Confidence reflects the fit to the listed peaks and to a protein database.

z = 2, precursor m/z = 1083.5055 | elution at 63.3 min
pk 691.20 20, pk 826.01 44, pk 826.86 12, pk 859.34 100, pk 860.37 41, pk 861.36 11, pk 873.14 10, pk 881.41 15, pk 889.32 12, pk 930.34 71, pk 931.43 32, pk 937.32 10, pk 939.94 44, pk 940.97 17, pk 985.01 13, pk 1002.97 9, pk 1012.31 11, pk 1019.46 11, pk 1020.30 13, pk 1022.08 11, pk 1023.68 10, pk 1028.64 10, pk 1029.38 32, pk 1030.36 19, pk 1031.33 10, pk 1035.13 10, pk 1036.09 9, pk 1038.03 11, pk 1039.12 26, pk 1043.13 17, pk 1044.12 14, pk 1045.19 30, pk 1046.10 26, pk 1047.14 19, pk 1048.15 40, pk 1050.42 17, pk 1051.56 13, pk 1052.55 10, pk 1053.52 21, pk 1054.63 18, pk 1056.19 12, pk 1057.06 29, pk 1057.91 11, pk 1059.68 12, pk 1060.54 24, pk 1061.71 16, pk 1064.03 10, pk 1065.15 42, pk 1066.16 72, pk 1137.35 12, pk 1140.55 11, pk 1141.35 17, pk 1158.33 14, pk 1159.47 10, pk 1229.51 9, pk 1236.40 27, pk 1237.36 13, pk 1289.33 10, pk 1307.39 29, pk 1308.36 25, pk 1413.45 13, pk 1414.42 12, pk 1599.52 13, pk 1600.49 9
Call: WTPEEYMAEVAPAPSSSSVK
Confidence: 90%
Mods: none
Precursor error: -1.0 ppm
Matched intensity: 39%
Backbone bonds with an ion: 7 of 19
Order not fixed by the main ion series: W1-T2, P3-M7, P12-A13, P14-K20
Peak annotations:
y7 691.20
y9 859.34
y9 isotope 860.37
y10 930.34
y10 isotope 931.43
b7 937.32
y18++ 939.94
y11 1029.38
y11 isotope 1030.36
b9 1137.35
y12 1158.33
y12 isotope 1159.47
y13 1229.51
b10 1236.40
b10 isotope 1237.36
b11-H2O 1289.33
b11 1307.39
b11 isotope 1308.36

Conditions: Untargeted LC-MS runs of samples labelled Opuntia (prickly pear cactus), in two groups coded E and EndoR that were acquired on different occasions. Peptides were produced with trypsin as the protease. The fragments were produced by CID. Fragment tolerance: 0.5 m/z.